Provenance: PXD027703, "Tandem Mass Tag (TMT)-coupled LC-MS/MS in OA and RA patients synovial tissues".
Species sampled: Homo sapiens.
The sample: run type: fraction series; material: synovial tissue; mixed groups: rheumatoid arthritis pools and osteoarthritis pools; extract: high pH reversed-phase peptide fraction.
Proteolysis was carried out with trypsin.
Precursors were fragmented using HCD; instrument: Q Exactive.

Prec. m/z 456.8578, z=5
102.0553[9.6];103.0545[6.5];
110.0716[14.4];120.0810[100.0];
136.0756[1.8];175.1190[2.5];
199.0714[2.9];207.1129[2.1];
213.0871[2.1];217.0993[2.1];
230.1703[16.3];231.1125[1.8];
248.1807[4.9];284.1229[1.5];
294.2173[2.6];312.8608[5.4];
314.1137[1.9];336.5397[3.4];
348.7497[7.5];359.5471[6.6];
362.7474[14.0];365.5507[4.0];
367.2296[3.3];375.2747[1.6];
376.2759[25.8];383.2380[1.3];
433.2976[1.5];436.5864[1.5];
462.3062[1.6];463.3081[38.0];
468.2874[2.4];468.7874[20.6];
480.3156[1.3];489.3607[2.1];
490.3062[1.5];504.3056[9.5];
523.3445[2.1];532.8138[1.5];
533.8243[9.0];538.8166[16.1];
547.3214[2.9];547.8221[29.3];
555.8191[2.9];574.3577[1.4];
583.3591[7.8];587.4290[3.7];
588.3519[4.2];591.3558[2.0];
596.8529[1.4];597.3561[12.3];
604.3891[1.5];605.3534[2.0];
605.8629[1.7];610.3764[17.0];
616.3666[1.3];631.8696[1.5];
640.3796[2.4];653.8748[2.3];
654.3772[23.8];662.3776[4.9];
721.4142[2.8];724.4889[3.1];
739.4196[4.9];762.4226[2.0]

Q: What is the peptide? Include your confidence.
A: (tmt)-K(tmt)HPDASVNFSEFSK(tmt)
Confidence: good

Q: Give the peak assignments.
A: 102.0553 [immonium E], 110.0716 [immonium H], 120.0810 [immonium F], 213.0871 [internal PD], 230.1703 [tag ion], 284.1229 [internal PDA], 294.2173 [b1²⁺], 312.8608 [b4³⁺], 336.5397 [b5³⁺], 362.7474 [b2²⁺], 365.5507 [b6³⁺], 376.2759 [y1], 436.5864 [b8³⁺], 463.3081 [y2], 468.7874 [b4²⁺], 504.3056 [b5²⁺], 538.8166 [b6-H2O²⁺], 547.8221 [b6²⁺], 587.4290 [b1], 588.3519 [b7-H2O²⁺], 597.3561 [b7²⁺], 610.3764 [y3], 654.3772 [b8²⁺], 721.4142 [y4-H2O], 724.4889 [b2], 739.4196 [y4], 762.4226 [b10-H2O²⁺]

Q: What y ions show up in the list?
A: y1, y2, y3 and y4.